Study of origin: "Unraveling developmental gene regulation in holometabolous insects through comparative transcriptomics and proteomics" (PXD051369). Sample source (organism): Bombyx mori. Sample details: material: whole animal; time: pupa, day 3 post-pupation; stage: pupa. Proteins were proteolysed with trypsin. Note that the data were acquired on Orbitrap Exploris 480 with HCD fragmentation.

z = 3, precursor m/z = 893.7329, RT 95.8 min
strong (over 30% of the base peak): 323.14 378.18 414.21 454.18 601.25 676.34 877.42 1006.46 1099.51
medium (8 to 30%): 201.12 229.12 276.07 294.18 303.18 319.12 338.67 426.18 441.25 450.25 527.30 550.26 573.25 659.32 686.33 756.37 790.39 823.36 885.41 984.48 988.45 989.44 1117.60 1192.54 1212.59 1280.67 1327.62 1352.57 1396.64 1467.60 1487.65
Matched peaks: 303.18 (y2 +QR) | 450.25 (y3 +F) | 676.34 (y5 +PE) | 338.67 (y5^2) | 790.39 (y6 +N) | 877.42 (y7 +S) | 1006.46 (y8 +E) | 1192.54 (y9 +W) | 1352.57 (y10 +C(+57.02)) | 1467.60 (y11 +D) | 414.21 (b3 +YIH) | 527.30 (b4 +I) | 756.37 (b7 +GGD) | 885.41 (b8 +E) | 984.48 (b9 +V) | 1099.51 (b10 +D) | 550.26 (b10^2) | 1212.59 (b11 +L) | 1327.62 (b12 +D) | 1487.65 (b13 +C(+57.02)) | 659.32 (y5-NH3) | 988.45 (y8-H2O) | 989.44 (y8-NH3) | 201.12 (int EV-CO) | 229.12 (int EV) | 276.07 (int DC(+57.02))
Peptide call: YIHIGGDEVDLDC(+57.02)WESNPEFQR
Estimated confidence: confident, 99%
Mods: carbamidomethylation on C13 | Theoretical neutral mass: 2678.1707 Da | Matched intensity: 62% | Cleavages seen: 15 of 21 | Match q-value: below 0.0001 | Measured neutral mass: 2678.177 Da | Order not fixed by the main ion series: Y1-H3, G5-D7, P18-E19, Q21-R22